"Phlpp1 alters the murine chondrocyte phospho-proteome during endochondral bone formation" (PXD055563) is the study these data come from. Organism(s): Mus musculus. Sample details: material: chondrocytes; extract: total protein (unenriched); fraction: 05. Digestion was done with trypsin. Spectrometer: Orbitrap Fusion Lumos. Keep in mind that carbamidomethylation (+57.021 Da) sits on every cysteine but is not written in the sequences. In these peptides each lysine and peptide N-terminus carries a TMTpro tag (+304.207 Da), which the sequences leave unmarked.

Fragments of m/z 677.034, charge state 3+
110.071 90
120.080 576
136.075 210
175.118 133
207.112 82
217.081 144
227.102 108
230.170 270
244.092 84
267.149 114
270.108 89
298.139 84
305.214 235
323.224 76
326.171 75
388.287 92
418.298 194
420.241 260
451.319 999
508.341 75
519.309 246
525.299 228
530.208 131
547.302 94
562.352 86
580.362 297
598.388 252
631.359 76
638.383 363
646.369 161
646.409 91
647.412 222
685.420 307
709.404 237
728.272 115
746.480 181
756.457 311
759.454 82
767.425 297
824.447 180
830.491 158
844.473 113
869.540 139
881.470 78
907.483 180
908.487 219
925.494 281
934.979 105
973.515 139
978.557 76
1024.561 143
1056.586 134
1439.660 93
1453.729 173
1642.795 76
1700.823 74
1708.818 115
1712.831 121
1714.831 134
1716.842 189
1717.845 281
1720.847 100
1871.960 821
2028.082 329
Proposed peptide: DVPLDEPEAIVVLCR (0.90)
Formula: C83[13C]7H150N20[15N]2O28S
Theoretical neutral mass: 2028.0886 Da
Matched intensity: 14%
From protein: Nucleolar pre-ribosomal-associated protein 1 (Urb1, Q571H0)
Organism: Mus musculus
Identified fragments: [(175.12, "y1"), (305.21, "tag ion"), (420.24, "b1"), (519.31, "b2"), (547.30, "y4"), (646.37, "y5"), (759.45, "y6"), (830.49, "y7"), (844.47, "b5"), (973.52, "b6"), (1056.59, "y9")]